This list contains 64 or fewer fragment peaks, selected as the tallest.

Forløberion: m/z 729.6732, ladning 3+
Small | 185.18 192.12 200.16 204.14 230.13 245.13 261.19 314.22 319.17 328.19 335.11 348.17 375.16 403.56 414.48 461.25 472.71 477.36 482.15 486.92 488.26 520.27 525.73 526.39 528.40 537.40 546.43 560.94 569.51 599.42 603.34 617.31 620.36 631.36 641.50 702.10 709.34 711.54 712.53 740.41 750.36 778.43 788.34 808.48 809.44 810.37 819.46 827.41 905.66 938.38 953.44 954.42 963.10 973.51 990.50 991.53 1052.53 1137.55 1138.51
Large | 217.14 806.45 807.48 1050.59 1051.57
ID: AKNPDDVSYM(+15.99)PFPYNIDGK
Confidence: 99%
PTMs: oxidation on M10 | Elemental formula: C98H143N23O32S | Calculated monoisotopic mass: 2185.9990 Da | Matched intensity: 61% | Bond coverage: 12 of 18 | Source protein: Extracellular solute-binding protein family 1 (Ccel_2997, B8I8V9) | Neutral mass: 2185.998 Da
Identified fragments: y_2 at 204.14; y_3 at 319.17; y_5 at 546.43; y_6 at 709.34; y_7 at 806.45; y_8 at 953.44; y_8^2 at 477.36; y_9 at 1050.59; y_9^2 at 525.73; y_10^2 at 599.42; b_2 at 200.16; b_3 at 314.22; b_7 at 740.41; b_8 at 827.41; b_9 at 990.50; b_10 at 1137.55; b_10^2 at 569.51; y_5-H2O at 528.40; b_8-H2O at 809.44; b_9-NH3 at 973.51; b_9-H2O^2 at 486.92; y_7 13C at 807.48; b_9 13C at 991.53; y_9 13C at 1051.57; b_10 13C at 1138.51

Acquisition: Cell pellets lysed in SDS/DTT buffer at 60 °C, TCA/acetone precipitation, filter-aided sample preparation with Trypsin/LysC digestion; 2D-LC-MS/MS, label-free, on an Orbitrap instrument. Conditions of this sample: organism: Ruminiclostridium cellulolyticum + Desulfovibrio vulgaris + Methanospirillum hungatei + Methanosaeta concilii; strain: H10 + Hildenborough + JF-1 + GP6; material: cells (quad-culture cell pellet); medium: modified VM medium with 10 g/L cellulose. Enzymatic digestion was performed using trypsin. Peptides were fragmented with HCD and the spectra were recorded on LTQ Orbitrap Elite. Fragment m/z values are accurate only to about 0.5.